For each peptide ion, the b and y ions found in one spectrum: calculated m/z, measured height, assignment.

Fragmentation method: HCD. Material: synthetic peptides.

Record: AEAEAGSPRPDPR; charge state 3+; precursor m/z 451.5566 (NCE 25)
| 175.119 | 2 | [y1]
| 201.087 | 31 | [b2]
| 272.124 | 6 | [b3]
| 272.172 | 100 | [y2]
| 401.167 | 2 | [b4]
| 441.233 | 3 | [y8 2+]
| 476.752 | 6 | [y9 2+]
| 541.273 | 6 | [y10 2+]
| 576.791 | 29 | [y11 2+]
| 641.313 | 3 | [y12 2+]

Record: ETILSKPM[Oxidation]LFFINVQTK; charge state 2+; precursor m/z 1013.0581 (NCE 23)
| 147.113 | 12 | [y1]
| 248.160 | 18 | [y2]
| 344.182 | 24 | [b3]
| 376.219 | 12 | [y3]
| 457.266 | 24 | [b4]
| 544.298 | 18 | [b5]
| 589.330 | 12 | [y5]
| 672.393 | 18 | [b6]
| 702.414 | 12 | [y6]
| 741.413 | 12 | [y12 2+]
| 784.929 | 24 | [y13 2+]
| 825.452 | 18 | [b14 2+]
| 841.471 | 24 | [y14 2+]
| 898.013 | 12 | [y15 2+]
| 940.005 | 12 | [b16 2+]
| 948.537 | 12 | [y16 2+]
| 1353.724 | 100 | [y11]
| 1436.786 | 12 | [b12]
| 1568.850 | 18 | [y13]
| 1649.897 | 12 | [b14]

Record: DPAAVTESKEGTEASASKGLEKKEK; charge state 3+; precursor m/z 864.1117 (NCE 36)
| 147.113 | 9 | [y1]
| 213.087 | 44 | [b2]
| 276.155 | 11 | [y2]
| 284.124 | 100 | [b3]
| 355.161 | 97 | [b4]
| 404.250 | 19 | [y3]
| 454.230 | 28 | [b5]
| 480.298 | 1 | [y8 2+]
| 523.814 | 4 | [y9 2+]
| 532.345 | 12 | [y4]
| 555.277 | 6 | [b6]
| 559.332 | 2 | [y10 2+]
| 602.848 | 4 | [y11 2+]
| 638.367 | 4 | [y12 2+]
| 661.388 | 6 | [y5]
| 684.320 | 2 | [b7]
| 753.412 | 3 | [y14 2+]
| 771.352 | 2 | [b8]
| 774.472 | 3 | [y6]
| 781.923 | 4 | [y15 2+]
| 831.493 | 20 | [y7]
| 846.444 | 7 | [y16 2+]
| 910.492 | 7 | [y17 2+]
| 954.008 | 13 | [y18 2+]
| 959.588 | 5 | [y8]
| 1018.529 | 9 | [y19 2+]
| 1046.620 | 7 | [y9]
| 1069.053 | 26 | [y20 2+]
| 1117.658 | 4 | [y10]
| 1118.587 | 16 | [y21 2+]
| 1154.106 | 8 | [y22 2+]
| 1189.624 | 5 | [y23 2+]
| 1204.690 | 6 | [y11]
| 1275.727 | 4 | [y12]
| 1404.769 | 1 | [y13]

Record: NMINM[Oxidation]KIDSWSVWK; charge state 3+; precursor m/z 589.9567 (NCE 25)
| 147.113 | 9 | [y1]
| 246.091 | 22 | [b2]
| 333.192 | 10 | [y2]
| 359.175 | 9 | [b3]
| 432.261 | 2 | [y3]
| 473.218 | 2 | [b4]
| 488.733 | 3 | [b8 2+]
| 519.293 | 7 | [y4]
| 574.809 | 3 | [y9 2+]
| 648.326 | 7 | [y10 2+]
| 705.348 | 50 | [y11 2+]
| 761.890 | 100 | [y12 2+]
| 792.404 | 9 | [y6]
| 827.410 | 8 | [y13 2+]
| 907.431 | 16 | [y7]
| 1020.515 | 4 | [y8]
| 1148.610 | 3 | [y9]

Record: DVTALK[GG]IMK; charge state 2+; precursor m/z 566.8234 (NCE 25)
| 147.113 | 15 | [y1]
| 215.103 | 37 | [b2]
| 278.153 | 12 | [y2]
| 316.150 | 15 | [b3]
| 373.733 | 2 | [y5 2+]
| 387.187 | 11 | [b4]
| 391.237 | 9 | [y3]
| 409.252 | 2 | [y6 2+]
| 459.776 | 65 | [y7 2+]
| 500.271 | 5 | [b5]
| 509.310 | 3 | [y8 2+]
| 633.375 | 31 | [y4]
| 742.409 | 4 | [b6]
| 746.459 | 37 | [y5]
| 817.496 | 40 | [y6]
| 855.493 | 5 | [b7]
| 918.544 | 100 | [y7]
| 986.534 | 9 | [b8]

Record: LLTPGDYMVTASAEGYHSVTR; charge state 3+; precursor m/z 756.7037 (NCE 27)
| 175.119 | 5 | [y1]
| 227.175 | 46 | [b2]
| 276.167 | 2 | [y2]
| 300.167 | 2 | [y5 2+]
| 328.223 | 24 | [b3]
| 410.209 | 2 | [y7 2+]
| 462.267 | 8 | [y4]
| 553.765 | 3 | [y10 2+]
| 589.283 | 2 | [y11 2+]
| 599.326 | 6 | [y5]
| 639.807 | 10 | [y12 2+]
| 689.341 | 10 | [y13 2+]
| 754.862 | 7 | [y14 2+]
| 762.389 | 2 | [y6]
| 819.411 | 9 | [y7]
| 836.393 | 13 | [y15 2+]
| 893.907 | 3 | [y16 2+]
| 922.418 | 17 | [y17 2+]
| 948.453 | 10 | [y8]
| 970.944 | 100 | [y18 2+]
| 1019.490 | 6 | [y9]
| 1021.468 | 35 | [y19 2+]
| 1106.522 | 10 | [y10]
| 1177.560 | 8 | [y11]
| 1278.607 | 10 | [y12]
| 1377.676 | 3 | [y13]

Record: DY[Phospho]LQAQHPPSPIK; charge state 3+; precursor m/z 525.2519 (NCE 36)
| 147.113 | 27 | [y1]
| 260.197 | 4 | [y2]
| 319.697 | 9 | [y6 2+]
| 357.250 | 18 | [y3]
| 359.064 | 71 | [b2]
| 388.227 | 8 | [y7 2+]
| 444.282 | 7 | [y4]
| 468.684 | 1 | [b7 2+]
| 472.148 | 15 | [b3]
| 487.775 | 5 | [y9 2+]
| 541.334 | 17 | [y5]
| 551.804 | 4 | [y10 2+]
| 600.207 | 6 | [b4]
| 608.346 | 6 | [y11 2+]
| 638.387 | 100 | [y6]
| 671.244 | 4 | [b5]
| 775.446 | 12 | [y7]
| 903.505 | 2 | [y8]
| 974.542 | 9 | [y9]

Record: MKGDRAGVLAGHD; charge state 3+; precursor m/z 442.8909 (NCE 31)
| 256.627 | 1 | [y5 2+]
| 260.143 | 3 | [b2]
| 271.104 | 18 | [y2]
| 328.125 | 12 | [y3]
| 399.162 | 9 | [y4]
| 408.213 | 2 | [b8 2+]
| 448.241 | 6 | [y9 2+]
| 464.755 | 2 | [b9 2+]
| 500.274 | 2 | [b10 2+]
| 505.754 | 2 | [y10 2+]
| 512.246 | 7 | [y5]
| 528.785 | 5 | [b11 2+]
| 534.265 | 100 | [y11 2+]
| 598.313 | 50 | [y12 2+]
| 668.336 | 1 | [y7]
| 739.373 | 1 | [y8]
| 815.419 | 2 | [b8]

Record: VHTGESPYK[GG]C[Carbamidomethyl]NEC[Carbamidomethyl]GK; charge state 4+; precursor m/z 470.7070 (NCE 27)
| 147.113 | 4 | [y1]
| 204.134 | 9 | [y2]
| 237.135 | 23 | [b2]
| 262.627 | 5 | [b5 2+]
| 306.143 | 7 | [b6 2+]
| 338.182 | 6 | [b3]
| 354.669 | 3 | [b7 2+]
| 364.165 | 25 | [y3]
| 384.144 | 2 | [y6 2+]
| 395.204 | 7 | [b4]
| 423.850 | 18 | [y9 3+]
| 452.861 | 3 | [y10 3+]
| 493.208 | 12 | [y4]
| 505.213 | 18 | [y7 2+]
| 524.246 | 47 | [b5]
| 586.745 | 34 | [y8 2+]
| 607.250 | 14 | [y5]
| 611.278 | 30 | [b6]
| 635.271 | 100 | [y9 2+]
| 678.787 | 6 | [y10 2+]
| 767.281 | 15 | [y6]
| 871.394 | 3 | [b8]
| 1009.419 | 8 | [y7]
| 1172.482 | 2 | [y8]

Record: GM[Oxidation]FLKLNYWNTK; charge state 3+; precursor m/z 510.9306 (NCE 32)
| 147.113 | 40 | [y1]
| 205.064 | 68 | [b2]
| 248.160 | 34 | [y2]
| 274.645 | 2 | [y4 2+]
| 352.133 | 21 | [b3]
| 356.177 | 8 | [y5 2+]
| 362.203 | 51 | [y3]
| 465.217 | 7 | [b4]
| 492.255 | 2 | [b8 2+]
| 533.788 | 100 | [y8 2+]
| 548.283 | 71 | [y4]
| 590.330 | 51 | [y9 2+]
| 593.312 | 3 | [b5]
| 663.864 | 98 | [y10 2+]
| 706.396 | 9 | [b6]
| 711.346 | 54 | [y5]
| 820.439 | 7 | [b7]
| 825.389 | 59 | [y6]
| 938.473 | 68 | [y7]
| 983.502 | 3 | [b8]
| 1066.568 | 30 | [y8]

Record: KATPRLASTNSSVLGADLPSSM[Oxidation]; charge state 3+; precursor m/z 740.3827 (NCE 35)
| 166.053 | 76 | [y1]
| 200.139 | 11 | [b2]
| 253.085 | 66 | [y2]
| 340.117 | 14 | [y3]
| 413.251 | 2 | [b8 2+]
| 437.170 | 100 | [y4]
| 463.775 | 2 | [b9 2+]
| 520.796 | 7 | [b10 2+]
| 550.254 | 7 | [y5]
| 564.312 | 9 | [b11 2+]
| 607.828 | 26 | [b12 2+]
| 657.362 | 31 | [b13 2+]
| 713.904 | 11 | [b14 2+]
| 738.462 | 4 | [b7]
| 742.415 | 11 | [b15 2+]
| 777.934 | 5 | [b16 2+]
| 835.447 | 24 | [b17 2+]
| 891.989 | 3 | [b18 2+]
| 1040.585 | 6 | [b10]
| 1179.556 | 3 | [y12]
| 1214.649 | 5 | [b12]
| 1313.717 | 5 | [b13]